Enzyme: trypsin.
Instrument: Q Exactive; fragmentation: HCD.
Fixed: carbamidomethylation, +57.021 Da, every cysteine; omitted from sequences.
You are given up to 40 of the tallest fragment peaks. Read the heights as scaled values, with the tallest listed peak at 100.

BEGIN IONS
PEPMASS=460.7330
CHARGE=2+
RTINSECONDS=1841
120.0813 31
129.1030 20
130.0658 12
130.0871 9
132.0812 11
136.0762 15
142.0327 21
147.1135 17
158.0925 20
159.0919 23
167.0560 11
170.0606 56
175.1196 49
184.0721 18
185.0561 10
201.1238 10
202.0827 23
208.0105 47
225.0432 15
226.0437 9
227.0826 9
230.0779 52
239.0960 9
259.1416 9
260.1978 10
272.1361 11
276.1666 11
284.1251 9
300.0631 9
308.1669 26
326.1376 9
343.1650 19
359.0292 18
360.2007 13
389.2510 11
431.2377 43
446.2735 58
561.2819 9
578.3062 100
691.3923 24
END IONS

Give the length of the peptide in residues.
The peptide is 8 residues long.

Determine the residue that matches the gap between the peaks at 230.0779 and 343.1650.
The separation is 113.0871, consistent with leucine or isoleucine (L/I) at residue mass 113.0841.

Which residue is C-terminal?
That is arginine (R).

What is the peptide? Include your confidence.
1) NDIFAANR - 99%

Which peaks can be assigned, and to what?
578.3062 = y5, 230.0779 = b2, 175.1196 = y1, 431.2377 = y4, 120.0813 = imm(F), 691.3923 = y6, 202.0827 = a2, 158.0925 = y1-NH3, 343.1650 = b3, 360.2007 = y3, 272.1361 = y2-NH3, 561.2819 = y5-NH3, 326.1376 = b3-NH3

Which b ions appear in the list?
b2 and b3.

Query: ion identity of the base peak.
You are looking at y5 at m/z 578.3062, which corresponds to the last 5 residues (FAANR), charge 1+.